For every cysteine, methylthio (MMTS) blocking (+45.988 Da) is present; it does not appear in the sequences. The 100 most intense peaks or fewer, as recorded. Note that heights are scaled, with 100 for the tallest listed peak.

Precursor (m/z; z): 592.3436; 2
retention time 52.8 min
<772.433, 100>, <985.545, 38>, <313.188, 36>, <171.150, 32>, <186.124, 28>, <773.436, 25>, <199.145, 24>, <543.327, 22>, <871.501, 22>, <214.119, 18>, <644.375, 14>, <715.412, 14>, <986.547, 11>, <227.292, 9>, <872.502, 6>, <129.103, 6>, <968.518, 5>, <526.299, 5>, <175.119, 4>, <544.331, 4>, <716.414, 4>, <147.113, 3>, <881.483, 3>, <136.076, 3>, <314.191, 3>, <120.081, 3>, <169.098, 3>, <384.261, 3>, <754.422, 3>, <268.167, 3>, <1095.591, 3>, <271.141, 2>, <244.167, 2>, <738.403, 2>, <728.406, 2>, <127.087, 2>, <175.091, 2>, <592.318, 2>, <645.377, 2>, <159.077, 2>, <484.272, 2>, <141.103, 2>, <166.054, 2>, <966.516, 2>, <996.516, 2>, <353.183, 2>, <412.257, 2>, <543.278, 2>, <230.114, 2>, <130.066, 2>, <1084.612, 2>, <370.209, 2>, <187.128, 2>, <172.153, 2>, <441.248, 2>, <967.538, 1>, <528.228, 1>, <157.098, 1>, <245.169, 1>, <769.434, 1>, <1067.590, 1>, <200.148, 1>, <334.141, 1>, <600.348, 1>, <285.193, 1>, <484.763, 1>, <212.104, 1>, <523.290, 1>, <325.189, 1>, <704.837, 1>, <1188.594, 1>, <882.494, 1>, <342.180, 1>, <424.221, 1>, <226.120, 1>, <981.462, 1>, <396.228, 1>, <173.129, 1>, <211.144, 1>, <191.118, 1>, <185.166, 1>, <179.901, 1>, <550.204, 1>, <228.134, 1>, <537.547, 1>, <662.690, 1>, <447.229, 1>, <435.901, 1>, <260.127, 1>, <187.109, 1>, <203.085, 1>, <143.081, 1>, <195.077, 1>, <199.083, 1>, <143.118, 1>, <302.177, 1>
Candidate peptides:
* VVNVGATPGLTR: 99%
Modified residues: none
Elemental formula: C51H90N16O16
Explained intensity: 83%
Neutral mass: 1182.673 Da
Peptide ends: one end was not made by the enzyme
Stretches of unproven order: P8-T11
Fragment ions:
mz,ion
772.433,y(8)
985.545,y(10)
313.188,b(3)
171.150,a(2)
186.124,int. VN-CO
773.436,y(8)+i
199.145,b(2)
543.327,y(5)
871.501,y(9)
214.119,int. VN
644.375,y(6)
715.412,y(7)
986.547,y(10)+i
872.502,y(9)+i
129.103,int. VG-CO
968.518,y(10)-NH3
526.299,y(5)-NH3
175.119,y(1)
544.331,y(5)+i
716.414,y(7)+i
314.191,b(3)+i
384.261,a(4)
754.422,y(8)-H2O
268.167,int. PGL
271.141,int. NVG
645.377,y(6)+i
484.272,y(10)-H2O²⁺
412.257,b(4)
230.114,int. GAT
1084.612,y(11)
370.209,int. VNVG
187.128,int. VN-CO+i
172.153,a(2)+i
967.538,y(10)-H2O
157.098,int. VG
1067.590,y(11)-NH3
200.148,b(2)+i
285.193,a(3)
484.763,y(10)-NH3²⁺
212.104,int. GAT-H2O
523.290,b(6)-NH3
342.180,int. NVGA
228.134,int. VGA

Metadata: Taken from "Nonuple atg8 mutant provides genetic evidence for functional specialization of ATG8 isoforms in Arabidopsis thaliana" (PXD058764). Source organism: Arabidopsis thaliana. Sample details: strain: Col-0; material: seedlings, 7-day-old; extract: streptavidin pull-down of biotinylated proteins, on-bead trypsin digest. Digested with trypsin. The mass spectrometer used was Orbitrap Exploris 480, with HCD as the fragmentation method.